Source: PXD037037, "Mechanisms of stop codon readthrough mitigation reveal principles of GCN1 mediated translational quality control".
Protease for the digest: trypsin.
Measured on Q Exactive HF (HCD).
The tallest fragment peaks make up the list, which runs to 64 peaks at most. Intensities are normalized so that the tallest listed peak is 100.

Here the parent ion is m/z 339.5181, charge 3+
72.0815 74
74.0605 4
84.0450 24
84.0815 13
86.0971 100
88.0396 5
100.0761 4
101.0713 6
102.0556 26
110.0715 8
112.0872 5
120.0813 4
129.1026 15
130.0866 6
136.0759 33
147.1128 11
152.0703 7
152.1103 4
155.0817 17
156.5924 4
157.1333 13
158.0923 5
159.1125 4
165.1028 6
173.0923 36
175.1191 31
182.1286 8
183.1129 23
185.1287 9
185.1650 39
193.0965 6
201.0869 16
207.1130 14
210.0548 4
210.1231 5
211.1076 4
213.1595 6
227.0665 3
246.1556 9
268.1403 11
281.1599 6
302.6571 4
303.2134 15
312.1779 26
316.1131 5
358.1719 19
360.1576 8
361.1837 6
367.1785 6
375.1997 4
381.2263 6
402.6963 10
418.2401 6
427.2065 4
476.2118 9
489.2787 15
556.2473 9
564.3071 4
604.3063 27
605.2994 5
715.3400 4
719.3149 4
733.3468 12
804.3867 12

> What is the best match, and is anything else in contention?
* VIAEDADRK (prob. 99%)

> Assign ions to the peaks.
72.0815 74 Imm-V
74.0605 4 y1(2+)
84.0450 24 Imm-E-18
84.0815 13 Imm-K-17
86.0971 100 Imm-L/I
88.0396 5 Imm-D
100.0761 4 unknown
101.0713 6 unknown
102.0556 26 Imm-E
110.0715 8 unknown
112.0872 5 Imm-R-17
120.0813 4 unknown
129.1026 15 y1-18
130.0866 6 y1-17
136.0759 33 unknown
147.1128 11 y1
152.0703 7 unknown
152.1103 4 y2(2+)
155.0817 17 unknown
156.5924 4 unknown
157.1333 13 IA-28 internal
158.0923 5 unknown
159.1125 4 unknown
165.1028 6 unknown
173.0923 36 AE-28 internal
175.1191 31 unknown
182.1286 8 unknown
183.1129 23 unknown
185.1287 9 IA internal
185.1650 39 a2
193.0965 6 unknown
201.0869 16 AE internal
207.1130 14 unknown
210.0548 4 unknown
210.1231 5 unknown
211.1076 4 unknown
213.1595 6 b2
227.0665 3 unknown
246.1556 9 unknown
268.1403 11 unknown
281.1599 6 unknown
302.6571 4 y5(2+)
303.2134 15 y2
312.1779 26 unknown
316.1131 5 AED internal
358.1719 19 y6-18(2+)
360.1576 8 unknown
361.1837 6 unknown
367.1785 6 y6(2+)
375.1997 4 unknown
381.2263 6 unknown
402.6963 10 y7(2+)
418.2401 6 y3
427.2065 4 b8-17(2+)
476.2118 9 unknown
489.2787 15 y4
556.2473 9 unknown
564.3071 4 unknown
604.3063 27 y5
605.2994 5 unknown
715.3400 4 y6-18
719.3149 4 unknown
733.3468 12 y6
804.3867 12 y7

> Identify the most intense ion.
The signal at m/z 86.0971 is annotated Imm-L/I: the immonium ion of leucine or isoleucine.

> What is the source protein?
Tropomyosin isoforms c/e (lev-11, Q27249, Caenorhabditis elegans), residues 125 to 133.

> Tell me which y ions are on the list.
y1, y2, y3, y4, y5, y6 and y7.

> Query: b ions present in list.
b2.